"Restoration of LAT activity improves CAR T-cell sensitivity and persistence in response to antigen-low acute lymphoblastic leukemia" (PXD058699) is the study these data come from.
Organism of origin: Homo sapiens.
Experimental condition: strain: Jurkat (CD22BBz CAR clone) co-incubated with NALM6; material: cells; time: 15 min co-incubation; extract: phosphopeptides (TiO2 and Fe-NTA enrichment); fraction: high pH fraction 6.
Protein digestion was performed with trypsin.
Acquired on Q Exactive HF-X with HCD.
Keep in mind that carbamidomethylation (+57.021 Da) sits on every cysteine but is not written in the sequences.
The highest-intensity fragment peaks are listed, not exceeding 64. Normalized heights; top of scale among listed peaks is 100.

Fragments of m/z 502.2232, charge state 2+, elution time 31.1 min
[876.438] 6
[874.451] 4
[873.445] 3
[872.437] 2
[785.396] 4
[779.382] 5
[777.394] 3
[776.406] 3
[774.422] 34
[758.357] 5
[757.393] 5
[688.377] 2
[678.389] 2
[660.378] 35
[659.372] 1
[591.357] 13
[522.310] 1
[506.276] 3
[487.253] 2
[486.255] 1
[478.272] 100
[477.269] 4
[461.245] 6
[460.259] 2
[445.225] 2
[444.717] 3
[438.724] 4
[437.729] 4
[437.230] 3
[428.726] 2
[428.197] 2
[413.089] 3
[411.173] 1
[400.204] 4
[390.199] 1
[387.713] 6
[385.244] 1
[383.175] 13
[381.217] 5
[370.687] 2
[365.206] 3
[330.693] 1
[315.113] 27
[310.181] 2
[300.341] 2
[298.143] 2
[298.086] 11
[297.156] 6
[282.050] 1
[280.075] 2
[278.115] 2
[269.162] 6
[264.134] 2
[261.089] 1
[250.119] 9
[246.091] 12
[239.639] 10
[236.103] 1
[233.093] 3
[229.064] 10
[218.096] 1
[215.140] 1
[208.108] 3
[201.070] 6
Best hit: MNS[Phospho]LPAER[Label:13C(6)] (confident)
Mods: phosphorylation on S3 and a heavy SILAC label on R8 | Calculated mass: 1002.4301 Da | Precursor mass error: +1.7 ppm | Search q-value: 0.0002 | Protein: Glycylpeptide N-tetradecanoyltransferase 1 (NMT1, P30419) | Species: Homo sapiens | Measured neutral mass: 1002.432 Da | Residues the ladder does not order: M1-N2, E7-R8
Fragment ions:
[876.438] 6 = none
[874.451] 4 = none
[873.445] 3 = none
[872.437] 2 = none
[785.396] 4 = none
[779.382] 5 = none
[777.394] 3 = none
[776.406] 3 = none
[774.422] 34 = y7-H3PO4
[758.357] 5 = y6
[757.393] 5 = none
[688.377] 2 = none
[678.389] 2 = none
[660.378] 35 = y6-H3PO4
[659.372] 1 = none
[591.357] 13 = y5
[522.310] 1 = none
[506.276] 3 = none
[487.253] 2 = none
[486.255] 1 = none
[478.272] 100 = y4
[477.269] 4 = none
[461.245] 6 = y4-NH3
[460.259] 2 = y4-H2O
[445.225] 2 = none
[444.717] 3 = none
[438.724] 4 = none
[437.729] 4 = none
[437.230] 3 = none
[428.726] 2 = none
[428.197] 2 = b4-H3PO4
[413.089] 3 = b3
[411.173] 1 = none
[400.204] 4 = none
[390.199] 1 = none
[387.713] 6 = y7-H3PO4^2+
[385.244] 1 = none
[383.175] 13 = none
[381.217] 5 = y3
[370.687] 2 = none
[365.206] 3 = none
[330.693] 1 = y6-H3PO4^2+
[315.113] 27 = b3-H3PO4
[310.181] 2 = y2
[300.341] 2 = none
[298.143] 2 = none
[298.086] 11 = none
[297.156] 6 = none
[282.050] 1 = internal NS[Phospho]
[280.075] 2 = none
[278.115] 2 = none
[269.162] 6 = none
[264.134] 2 = none
[261.089] 1 = none
[250.119] 9 = none
[246.091] 12 = b2
[239.639] 10 = y4^2+
[236.103] 1 = none
[233.093] 3 = none
[229.064] 10 = b2-NH3
[218.096] 1 = a2
[215.140] 1 = none
[208.108] 3 = none
[201.070] 6 = none